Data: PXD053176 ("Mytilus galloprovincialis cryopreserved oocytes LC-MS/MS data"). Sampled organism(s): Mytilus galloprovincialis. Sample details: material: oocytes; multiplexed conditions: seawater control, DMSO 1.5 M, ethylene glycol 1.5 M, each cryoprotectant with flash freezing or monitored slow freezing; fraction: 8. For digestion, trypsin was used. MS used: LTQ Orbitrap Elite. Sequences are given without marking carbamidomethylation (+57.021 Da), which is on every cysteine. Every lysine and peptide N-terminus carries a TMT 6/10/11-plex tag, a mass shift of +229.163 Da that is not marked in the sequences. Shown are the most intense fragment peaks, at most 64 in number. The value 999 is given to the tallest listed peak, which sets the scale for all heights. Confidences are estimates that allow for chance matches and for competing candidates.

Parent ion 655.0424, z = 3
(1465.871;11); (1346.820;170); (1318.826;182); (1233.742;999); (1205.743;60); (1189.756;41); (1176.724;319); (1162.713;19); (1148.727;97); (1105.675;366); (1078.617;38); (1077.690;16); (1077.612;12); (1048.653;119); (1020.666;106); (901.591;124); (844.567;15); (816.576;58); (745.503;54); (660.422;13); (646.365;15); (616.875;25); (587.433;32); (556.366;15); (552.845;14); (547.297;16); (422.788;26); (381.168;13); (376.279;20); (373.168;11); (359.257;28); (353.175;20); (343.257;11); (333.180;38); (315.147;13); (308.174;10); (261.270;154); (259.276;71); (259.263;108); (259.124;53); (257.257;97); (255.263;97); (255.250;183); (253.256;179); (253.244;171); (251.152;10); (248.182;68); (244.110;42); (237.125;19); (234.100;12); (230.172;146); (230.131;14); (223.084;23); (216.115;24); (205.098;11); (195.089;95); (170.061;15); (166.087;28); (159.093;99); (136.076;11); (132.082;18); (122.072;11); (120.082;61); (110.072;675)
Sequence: KGTVGFGAGLHGWAF
Chance of being right: 99%
Modifications: only the fixed ones | Monoisotopic mass: 1962.0881 Da | Mass error: +8.8 ppm | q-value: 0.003 | Residues whose order the peaks leave open: G2-T3, H11-W13
What each peak is: 110.072 is imm H | 120.082 is imm F | 159.093 is imm W | 166.087 is y1 | 195.089 is int. HG | 205.098 is int. GF | 216.115 is int. GW-CO | 230.172 is tag ion | 237.125 is y2 | 244.110 is int. GW | 251.152 is int. LH | 308.174 is int. GLH | 315.147 is int. GWA | 381.168 is int. HGW | 422.788 is b4++ | 587.433 is b1 | 745.503 is b3 | 816.576 is a4 | 844.567 is b4 | 901.591 is b5 | 1020.666 is a6 | 1048.653 is b6 | 1077.690 is a7 | 1105.675 is b7 | 1148.727 is a8 | 1176.724 is b8 | 1205.743 is a9 | 1233.742 is b9 | 1318.826 is a10 | 1346.820 is b10 | 1465.871 is b11-H2O